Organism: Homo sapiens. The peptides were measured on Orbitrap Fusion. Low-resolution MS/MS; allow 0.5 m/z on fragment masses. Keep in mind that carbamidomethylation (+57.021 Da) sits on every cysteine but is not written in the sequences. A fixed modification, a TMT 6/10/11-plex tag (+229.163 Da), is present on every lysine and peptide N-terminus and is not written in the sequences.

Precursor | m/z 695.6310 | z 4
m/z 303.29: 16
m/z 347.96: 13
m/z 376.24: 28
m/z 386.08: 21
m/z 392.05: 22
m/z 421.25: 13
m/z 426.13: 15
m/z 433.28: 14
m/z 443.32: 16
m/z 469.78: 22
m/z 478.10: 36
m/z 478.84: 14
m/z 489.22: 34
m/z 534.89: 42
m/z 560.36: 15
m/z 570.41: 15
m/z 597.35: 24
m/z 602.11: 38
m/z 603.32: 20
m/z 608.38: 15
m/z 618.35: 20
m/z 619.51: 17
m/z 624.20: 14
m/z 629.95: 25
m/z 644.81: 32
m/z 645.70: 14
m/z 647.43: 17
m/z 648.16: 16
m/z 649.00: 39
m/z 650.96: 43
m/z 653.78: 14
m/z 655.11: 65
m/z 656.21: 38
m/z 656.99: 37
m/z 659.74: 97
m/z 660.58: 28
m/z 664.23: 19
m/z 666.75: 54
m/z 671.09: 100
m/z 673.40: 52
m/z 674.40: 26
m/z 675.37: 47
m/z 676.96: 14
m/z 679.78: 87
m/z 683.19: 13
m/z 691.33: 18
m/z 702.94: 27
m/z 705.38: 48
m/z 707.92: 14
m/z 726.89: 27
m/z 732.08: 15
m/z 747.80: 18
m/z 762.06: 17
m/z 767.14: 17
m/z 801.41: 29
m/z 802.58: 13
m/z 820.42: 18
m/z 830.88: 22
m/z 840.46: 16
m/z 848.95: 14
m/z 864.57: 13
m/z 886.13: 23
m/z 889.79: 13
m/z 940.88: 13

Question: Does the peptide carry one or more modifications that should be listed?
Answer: Yes, list phosphorylation on S5 and oxidation on M11.

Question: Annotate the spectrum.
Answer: 376.24 y1, 478.10 b5-H3PO4++, 489.22 y2, 534.89 b6-H3PO4++, 671.09 prec-H3PO4++++, 673.40 y4, 674.40 y4 M+1, 691.33 prec-H2O++++, 705.38 b8++, 762.06 b9++, 801.41 y5, 802.58 y5 M+1, 940.88 b13-H3PO4++

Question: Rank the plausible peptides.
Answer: AKLDS(+79.97)LQDIGM(+15.99)DHQALLK (confidence 0.99)

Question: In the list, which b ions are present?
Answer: b8 and b9.

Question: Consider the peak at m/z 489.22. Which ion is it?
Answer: The ion at m/z 489.22 is y2, corresponding to the last 2 residues (LK), charge 1+.

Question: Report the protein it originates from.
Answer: Nucleobindin-2 (NUCB2, P80303), residues 120 to 137.